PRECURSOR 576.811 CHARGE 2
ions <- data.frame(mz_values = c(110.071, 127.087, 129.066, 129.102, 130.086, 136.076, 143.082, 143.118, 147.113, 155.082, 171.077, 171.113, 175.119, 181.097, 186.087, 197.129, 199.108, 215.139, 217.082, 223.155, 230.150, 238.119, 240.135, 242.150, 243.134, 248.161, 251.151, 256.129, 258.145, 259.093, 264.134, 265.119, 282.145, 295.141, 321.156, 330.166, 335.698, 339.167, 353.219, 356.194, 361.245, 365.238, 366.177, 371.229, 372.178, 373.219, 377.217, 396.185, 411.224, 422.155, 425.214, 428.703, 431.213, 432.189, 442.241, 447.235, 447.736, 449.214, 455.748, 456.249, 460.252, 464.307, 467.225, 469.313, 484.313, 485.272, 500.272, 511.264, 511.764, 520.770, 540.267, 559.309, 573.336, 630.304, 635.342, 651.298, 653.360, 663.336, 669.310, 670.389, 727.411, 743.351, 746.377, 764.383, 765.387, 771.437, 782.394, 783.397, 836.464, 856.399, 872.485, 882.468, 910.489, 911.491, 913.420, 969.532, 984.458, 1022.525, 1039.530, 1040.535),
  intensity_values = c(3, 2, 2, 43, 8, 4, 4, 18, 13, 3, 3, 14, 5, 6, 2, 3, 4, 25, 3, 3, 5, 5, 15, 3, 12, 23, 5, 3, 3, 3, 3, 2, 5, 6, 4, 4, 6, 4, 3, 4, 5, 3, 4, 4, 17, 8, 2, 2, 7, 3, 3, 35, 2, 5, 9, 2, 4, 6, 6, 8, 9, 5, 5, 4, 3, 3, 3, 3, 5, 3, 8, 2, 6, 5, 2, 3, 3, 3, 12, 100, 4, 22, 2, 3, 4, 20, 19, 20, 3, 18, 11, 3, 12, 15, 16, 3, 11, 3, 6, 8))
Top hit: IEKLEEYTK [almost certain]
Elemental formula: C52H85N11O18 | Calculated mass: 1151.6074 Da | Cleavages seen: 8 of 8 | Protein's organism: Homo sapiens
Matched peaks: {"y1": 147.113, "y2": 248.161, "y3": 411.224, "y4": 540.267, "y5": 669.310, "y6": 782.394, "y7": 910.489, "y7++": 455.748, "y8": 1039.530, "b2": 243.134, "b3": 371.229, "b4": 484.313, "y1-H2O": 129.102, "y1-NH3": 130.086, "y2-H2O": 230.150, "y5-H2O": 651.298, "y6-H2O": 764.383, "y7-NH3++": 447.235, "y8-H2O++": 511.264, "b3-H2O": 353.219, "a2": 215.139, "LEE internal": 372.178, "EEY internal": 422.155, "EKLE internal": 500.272, "imm. Y": 136.076}

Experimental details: organism=Homo sapiens. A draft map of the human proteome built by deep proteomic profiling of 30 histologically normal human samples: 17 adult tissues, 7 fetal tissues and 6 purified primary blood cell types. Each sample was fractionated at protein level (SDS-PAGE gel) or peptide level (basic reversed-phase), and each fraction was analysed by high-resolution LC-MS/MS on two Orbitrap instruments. Conditions of this sample: clinical group: histologically normal; time: adult; material: testis; extract: basic reversed-phase peptide fractionation; method: basic reversed-phase fractionation, LTQ Orbitrap Elite; fraction: 24. Proteins were digested with trypsin. Peptide fragmentation: HCD.